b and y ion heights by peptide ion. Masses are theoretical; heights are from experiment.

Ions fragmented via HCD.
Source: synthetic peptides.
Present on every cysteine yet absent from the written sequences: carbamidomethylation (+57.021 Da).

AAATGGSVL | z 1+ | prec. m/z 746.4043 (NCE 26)
143.081   256 b(2)
214.119   1025 b(3)
231.170   513 y(2)
315.166   2820 b(4)
318.202   256 y(3)
372.188   2563 b(5)
375.224   513 y(4)
429.209   3845 b(6)
432.245   2820 y(5)
516.241   8974 b(7)
533.293   7177 y(6)
604.330   3845 y(7)
615.310   9999 b(8)
675.367   256 y(8)

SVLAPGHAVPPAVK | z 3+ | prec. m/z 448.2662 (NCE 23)
147.113   600 y(1)
159.113   6098 y(3)^2
187.108   2500 b(2)
246.181   100 y(2)
300.192   500 b(3)
409.748   500 y(8)^2
438.259   200 y(9)^2
486.785   7499 y(10)^2
511.324   700 y(5)
522.303   3300 y(11)^2
578.846   9999 y(12)^2
610.392   200 y(6)
628.380   100 y(13)^2
681.429   300 y(7)
972.562   200 y(10)

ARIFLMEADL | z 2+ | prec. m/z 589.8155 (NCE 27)
132.102   4399 y(1)
228.146   400 b(2)
247.129   6498 y(2)
318.166   1100 y(3)
341.230   300 b(3)
366.715   500 b(6)^2
431.236   1999 b(7)^2
447.209   500 y(4)
466.755   1000 b(8)^2
488.298   1300 b(4)
524.268   600 b(9)^2
578.249   500 y(5)
601.382   5097 b(5)
691.333   300 y(6)
732.423   7499 b(6)
861.465   8197 b(7)
932.502   8100 b(8)
1047.529   9999 b(9)

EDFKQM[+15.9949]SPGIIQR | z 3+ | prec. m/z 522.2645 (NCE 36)
175.119   2199 y(1)
208.634   100 y(3)^2
245.077   500 b(2)
303.178   1700 y(2)
342.214   2500 y(6)^2
416.262   4599 y(3)
529.346   2199 y(4)
586.367   8100 y(5)
648.299   300 b(5)
660.858   200 y(11)^2
683.420   9999 y(6)
770.452   1400 y(7)
917.487   300 y(8)
1045.546   200 y(9)

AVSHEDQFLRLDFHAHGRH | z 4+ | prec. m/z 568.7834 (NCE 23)
156.077   2856 y(1)
171.113   1428 b(2)
289.151   1428 y(5)^2
431.215   8568 y(7)^2
545.287   2856 y(13)^3
626.643   2856 y(15)^3
672.330   1428 y(16)^3
701.340   9999 y(17)^3
706.352   5712 b(12)^2